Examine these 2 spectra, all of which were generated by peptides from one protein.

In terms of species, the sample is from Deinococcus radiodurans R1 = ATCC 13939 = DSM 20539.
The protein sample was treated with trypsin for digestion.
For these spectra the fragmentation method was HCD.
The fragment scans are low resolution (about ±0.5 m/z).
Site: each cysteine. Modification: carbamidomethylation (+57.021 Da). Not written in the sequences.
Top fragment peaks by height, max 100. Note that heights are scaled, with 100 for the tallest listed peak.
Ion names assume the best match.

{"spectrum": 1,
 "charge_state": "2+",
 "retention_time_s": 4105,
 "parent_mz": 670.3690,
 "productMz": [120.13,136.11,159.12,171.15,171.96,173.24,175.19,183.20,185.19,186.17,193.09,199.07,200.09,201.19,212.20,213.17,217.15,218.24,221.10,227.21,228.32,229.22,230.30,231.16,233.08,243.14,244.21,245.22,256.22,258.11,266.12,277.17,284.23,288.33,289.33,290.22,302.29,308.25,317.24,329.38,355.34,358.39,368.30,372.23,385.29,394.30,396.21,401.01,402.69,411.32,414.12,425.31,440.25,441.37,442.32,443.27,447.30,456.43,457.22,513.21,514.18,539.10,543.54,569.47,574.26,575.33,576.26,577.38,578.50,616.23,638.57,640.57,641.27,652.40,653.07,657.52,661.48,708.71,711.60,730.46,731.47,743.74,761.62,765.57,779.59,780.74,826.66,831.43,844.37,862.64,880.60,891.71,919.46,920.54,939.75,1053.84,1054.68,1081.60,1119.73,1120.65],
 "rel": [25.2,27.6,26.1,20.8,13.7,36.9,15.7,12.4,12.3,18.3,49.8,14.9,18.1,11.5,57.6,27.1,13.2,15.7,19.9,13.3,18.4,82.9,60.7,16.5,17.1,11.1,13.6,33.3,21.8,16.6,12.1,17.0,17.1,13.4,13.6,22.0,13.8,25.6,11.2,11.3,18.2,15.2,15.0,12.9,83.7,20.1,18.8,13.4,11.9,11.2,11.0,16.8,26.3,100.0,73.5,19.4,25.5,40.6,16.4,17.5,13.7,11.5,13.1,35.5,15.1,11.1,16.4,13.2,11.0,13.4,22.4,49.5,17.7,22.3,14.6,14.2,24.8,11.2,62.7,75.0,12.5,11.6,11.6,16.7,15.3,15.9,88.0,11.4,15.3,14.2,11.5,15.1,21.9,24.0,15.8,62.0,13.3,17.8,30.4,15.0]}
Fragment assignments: 159.12: b2, 175.19: y1, 288.33: y2, 385.29: y3, 456.43: y4, 569.47: y5, 640.57: y6, 661.48: parent-H2O^2, 711.60: y7, 826.66: y8, 939.75: y9, 1053.84: y10, 1054.68: y10 M+1
Peptide: TGQNLDAALAPLR
P(correct): 99%

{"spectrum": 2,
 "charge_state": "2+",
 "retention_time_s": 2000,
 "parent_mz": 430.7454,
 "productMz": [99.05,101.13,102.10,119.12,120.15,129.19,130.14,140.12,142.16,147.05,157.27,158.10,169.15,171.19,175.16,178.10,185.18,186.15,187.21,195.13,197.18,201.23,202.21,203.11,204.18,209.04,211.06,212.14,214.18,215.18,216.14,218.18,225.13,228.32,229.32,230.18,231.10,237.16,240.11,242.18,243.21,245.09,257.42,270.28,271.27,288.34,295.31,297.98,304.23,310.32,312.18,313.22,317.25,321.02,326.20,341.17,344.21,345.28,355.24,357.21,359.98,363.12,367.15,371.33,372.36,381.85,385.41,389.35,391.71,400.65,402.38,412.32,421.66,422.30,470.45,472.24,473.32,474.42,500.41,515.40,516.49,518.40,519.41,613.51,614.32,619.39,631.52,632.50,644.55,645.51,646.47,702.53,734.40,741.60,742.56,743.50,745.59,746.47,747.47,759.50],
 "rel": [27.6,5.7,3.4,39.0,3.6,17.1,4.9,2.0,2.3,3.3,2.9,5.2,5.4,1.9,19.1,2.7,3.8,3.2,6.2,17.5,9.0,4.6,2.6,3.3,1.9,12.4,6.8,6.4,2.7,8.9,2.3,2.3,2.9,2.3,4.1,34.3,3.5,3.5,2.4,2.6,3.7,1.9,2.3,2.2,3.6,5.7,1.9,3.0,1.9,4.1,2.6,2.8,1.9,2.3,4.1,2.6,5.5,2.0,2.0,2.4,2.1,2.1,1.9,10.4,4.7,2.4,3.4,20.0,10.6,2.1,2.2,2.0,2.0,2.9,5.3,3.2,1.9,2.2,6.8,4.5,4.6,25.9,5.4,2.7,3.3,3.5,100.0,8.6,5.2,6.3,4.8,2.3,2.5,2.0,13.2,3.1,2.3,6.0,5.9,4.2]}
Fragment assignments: 175.16: y1, 230.18: b2, 270.28: y2-H2O, 271.27: y2-NH3, 288.34: y2, 326.20: b3-NH3, 371.33: y3-H2O or y6-H2O^2, 389.35: y3, 472.24: b4, 500.41: y4-H2O, 518.40: y4, 519.41: y4 M+1, 631.52: y5, 632.50: y5 M+1, 742.56: y6-NH3, 743.50: y6-NH3 M+1, 759.50: y6
Peptide: TQLETLR
P(correct): 99%

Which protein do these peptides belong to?
Acetyl-coenzyme A carboxylase carboxyl transferase subunit alpha (accA, Q9RV16).

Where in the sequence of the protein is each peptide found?
TGQNLDAALAPLR (26-38), TQLETLR (39-45).

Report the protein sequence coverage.
The covered part amounts to 20 of 316 residues (6%).